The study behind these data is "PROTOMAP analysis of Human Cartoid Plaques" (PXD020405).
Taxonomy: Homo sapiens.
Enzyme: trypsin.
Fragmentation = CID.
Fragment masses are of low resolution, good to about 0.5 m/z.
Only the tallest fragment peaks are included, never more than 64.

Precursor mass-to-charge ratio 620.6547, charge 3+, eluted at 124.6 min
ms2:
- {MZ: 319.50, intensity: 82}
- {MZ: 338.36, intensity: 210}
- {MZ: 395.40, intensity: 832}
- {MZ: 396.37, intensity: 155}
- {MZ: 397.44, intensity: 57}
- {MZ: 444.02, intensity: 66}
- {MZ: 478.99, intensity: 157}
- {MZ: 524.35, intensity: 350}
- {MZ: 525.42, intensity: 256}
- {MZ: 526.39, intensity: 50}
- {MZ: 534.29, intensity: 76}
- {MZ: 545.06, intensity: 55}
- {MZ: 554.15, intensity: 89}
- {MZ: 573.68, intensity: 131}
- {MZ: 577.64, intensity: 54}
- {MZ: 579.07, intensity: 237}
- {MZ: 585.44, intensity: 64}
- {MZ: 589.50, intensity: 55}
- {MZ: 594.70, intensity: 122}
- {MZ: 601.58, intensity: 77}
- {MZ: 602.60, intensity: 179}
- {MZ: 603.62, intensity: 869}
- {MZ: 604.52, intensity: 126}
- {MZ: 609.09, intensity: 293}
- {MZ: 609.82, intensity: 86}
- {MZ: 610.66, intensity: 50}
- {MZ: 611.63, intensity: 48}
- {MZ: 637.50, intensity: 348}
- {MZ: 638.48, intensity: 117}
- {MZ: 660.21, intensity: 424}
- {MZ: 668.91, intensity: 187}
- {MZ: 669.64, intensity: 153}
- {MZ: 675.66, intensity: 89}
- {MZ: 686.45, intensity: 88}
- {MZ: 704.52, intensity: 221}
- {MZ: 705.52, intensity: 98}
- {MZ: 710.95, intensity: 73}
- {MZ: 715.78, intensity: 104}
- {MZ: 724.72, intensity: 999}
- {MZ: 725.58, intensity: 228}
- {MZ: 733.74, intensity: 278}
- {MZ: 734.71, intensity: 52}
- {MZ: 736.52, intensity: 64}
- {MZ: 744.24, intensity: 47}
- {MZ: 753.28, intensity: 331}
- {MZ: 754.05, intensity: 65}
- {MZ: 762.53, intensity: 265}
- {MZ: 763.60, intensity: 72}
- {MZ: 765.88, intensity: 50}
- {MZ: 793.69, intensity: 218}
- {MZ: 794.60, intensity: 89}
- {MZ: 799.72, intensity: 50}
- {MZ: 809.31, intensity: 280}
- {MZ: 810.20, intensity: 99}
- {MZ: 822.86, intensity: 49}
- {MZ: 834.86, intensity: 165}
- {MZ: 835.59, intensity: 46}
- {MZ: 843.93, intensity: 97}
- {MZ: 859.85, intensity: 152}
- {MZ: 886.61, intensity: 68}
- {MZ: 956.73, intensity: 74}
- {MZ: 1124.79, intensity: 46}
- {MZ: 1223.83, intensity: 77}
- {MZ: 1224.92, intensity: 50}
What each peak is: {"338.36": "y2", "395.40": "y3", "524.35": "y4", "637.50": "y5", "319.50": "y5(2+)", "736.52": "y6", "793.69": "y7", "956.73": "y8", "478.99": "y8(2+)", "579.07": "y10(2+)", "809.31": "y14(2+)", "859.85": "y15(2+)", "704.52": "b7", "1124.79": "b11", "1223.83": "b12", "668.91": "b13(2+)", "733.74": "b14(2+)", "686.45": "b7-18", "444.02": "b9-18(2+)", "554.15": "b11-18(2+)", "603.62": "b12-18(2+)", "660.21": "b13-18(2+)", "724.72": "b14-18(2+)", "753.28": "b15-18(2+)", "638.48": "y5 13C", "705.52": "b7 13C", "794.60": "y7 13C", "1224.92": "b12 13C"}
Ranked matches:
#1 AATPYTVSIYGVIQ[Deamidated]GYR: 98%
Chemical formula: C86H130N20O26
Monoisotopic mass: 1858.9465 Da
Error: -2.3 ppm
Intensity explained: 65%
Protein: Tenascin (TNC, P24821)
Neutral mass: 1858.942 Da
Residues whose order the peaks leave open: P4-V7, S8-I9, Y16-R17